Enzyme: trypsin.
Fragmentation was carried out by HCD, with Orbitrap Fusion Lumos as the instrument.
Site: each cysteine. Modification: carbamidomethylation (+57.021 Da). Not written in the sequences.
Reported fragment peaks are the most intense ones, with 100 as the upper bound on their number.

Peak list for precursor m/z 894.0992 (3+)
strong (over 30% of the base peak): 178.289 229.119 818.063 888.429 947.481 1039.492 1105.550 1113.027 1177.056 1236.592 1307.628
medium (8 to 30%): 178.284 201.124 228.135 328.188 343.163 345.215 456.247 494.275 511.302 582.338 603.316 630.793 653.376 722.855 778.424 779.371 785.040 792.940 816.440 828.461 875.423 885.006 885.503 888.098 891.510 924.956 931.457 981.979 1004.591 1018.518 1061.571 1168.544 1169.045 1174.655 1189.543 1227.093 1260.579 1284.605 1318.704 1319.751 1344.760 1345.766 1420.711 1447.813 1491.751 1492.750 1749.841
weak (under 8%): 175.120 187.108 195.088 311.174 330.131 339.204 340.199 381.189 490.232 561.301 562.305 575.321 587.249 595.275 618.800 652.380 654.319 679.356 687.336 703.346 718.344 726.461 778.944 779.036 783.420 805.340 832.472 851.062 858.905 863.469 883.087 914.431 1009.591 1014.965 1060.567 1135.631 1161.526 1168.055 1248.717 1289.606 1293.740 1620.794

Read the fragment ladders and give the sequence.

The 3+ precursor ion, m/z 894.0992, has neutral mass 2679.276 Da.

y ions: C-terminus first, starting mass water plus a proton (19.018):
y ion 511.302: +492.284 = a gap of unknown composition
y ion 582.338: +71.036 = A
y ion 653.376: +71.038 = A
y ion 816.440: +163.064 = Y
y ion 947.481: +131.041 = M
y ion 1018.518: +71.037 = A
y ion 1105.550: +87.032 = S
y ion 1236.592: +131.042 = M
y ion 1307.628: +71.036 = A
y ion 1420.711: +113.083 = L/I
y ion 1491.751: +71.040 = A
y ion 1620.794: +129.043 = E
y ion 1749.841: +129.047 = E
The whole peptide (MH+) lies 930.44 above the last y ion, matching a gap of unknown composition

b ions: N-terminus first, starting mass one proton (1.007):
b2 229.119: +228.112 = a mass that would fit D + L/I, or E + V, or M + P
b3 328.188: +99.069 = V
b4 456.247: +128.059 = Q
b5 603.316: +147.069 = F
b6 718.344: +115.028 = D
b8 931.457: +213.113 = a mass that would fit G + R, or N + V
b10 1189.543: +258.086 = maybe E + E
b11 1260.579: +71.036 = A

These singly charged ions give only part of the sequence: {228.112}VQFD{213.113}EEALAMSAMYAA{492.284}. L is written for L/I.

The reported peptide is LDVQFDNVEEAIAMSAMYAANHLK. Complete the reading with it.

LD weighs 228.111, for the gap of 228.112.
NV weighs 213.111, for the gap of 213.113.
NHLK weighs 492.281, for the gap of 492.284.
Peptide mass: 2679.267 Da (calculated).

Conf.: 99%
Fragment annotation:
* 511.302 = y4
* 582.338 = y5
* 653.376 = y6
* 816.440 = y7
* 947.481 = y8
* 1018.518 = y9
* 1105.550 = y10
* 1236.592 = y11
* 618.800 = y11(2+)
* 1307.628 = y12
* 654.319 = y12(2+)
* 1420.711 = y13
* 1491.751 = y14
* 1620.794 = y15
* 1749.841 = y16
* 875.423 = y16(2+)
* 924.956 = y17(2+)
* 981.979 = y18(2+)
* 1039.492 = y19(2+)
* 1113.027 = y20(2+)
* 1177.056 = y21(2+)
* 785.040 = y21(3+)
* 818.063 = y22(3+)
* 229.119 = b2
* 328.188 = b3
* 456.247 = b4
* 603.316 = b5
* 718.344 = b6
* 931.457 = b8
* 1189.543 = b10
* 1260.579 = b11
* 494.275 = y4-17
* 1168.055 = y21-18(2+)
* 1168.544 = y21-17(2+)
* 914.431 = b8-17
* 201.124 = a2
* 575.321 = a5
* 888.098 = parent-18(3+)
* 888.429 = parent-17(3+)
* 228.135 = internal VQ
* 330.131 = internal EEA
* 343.163 = internal DVQ
* 490.232 = internal DVQF
* 1169.045 = y21-17(2+)+i
* 1492.750 = y14+i